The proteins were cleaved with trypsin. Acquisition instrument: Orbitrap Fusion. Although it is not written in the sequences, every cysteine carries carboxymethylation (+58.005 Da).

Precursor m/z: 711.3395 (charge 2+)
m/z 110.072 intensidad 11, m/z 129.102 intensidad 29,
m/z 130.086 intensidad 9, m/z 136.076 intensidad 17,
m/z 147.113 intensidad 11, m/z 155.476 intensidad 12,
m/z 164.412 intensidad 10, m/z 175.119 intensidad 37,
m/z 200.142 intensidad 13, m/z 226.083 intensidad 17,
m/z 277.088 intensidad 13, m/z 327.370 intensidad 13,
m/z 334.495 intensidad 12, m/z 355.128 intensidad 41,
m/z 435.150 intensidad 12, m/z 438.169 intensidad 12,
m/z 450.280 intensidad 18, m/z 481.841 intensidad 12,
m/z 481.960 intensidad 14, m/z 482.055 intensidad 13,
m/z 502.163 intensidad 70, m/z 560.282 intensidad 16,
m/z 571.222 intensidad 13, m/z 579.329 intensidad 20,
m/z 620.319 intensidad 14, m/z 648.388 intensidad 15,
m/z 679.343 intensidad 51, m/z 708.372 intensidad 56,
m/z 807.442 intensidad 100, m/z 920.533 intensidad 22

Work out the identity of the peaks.
- y1, 175.119
- y3, 450.280
- y4, 579.329
- y5, 708.372
- y6, 807.442
- y7, 920.533
- b2, 226.083
- b3, 355.128
- b4, 502.163
- parent-CH4SO^2, 679.343
- internal EM(+15.99), 277.088

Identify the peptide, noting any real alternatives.
(-17.03)-QNEM(+15.99)IVEEFKR (confident)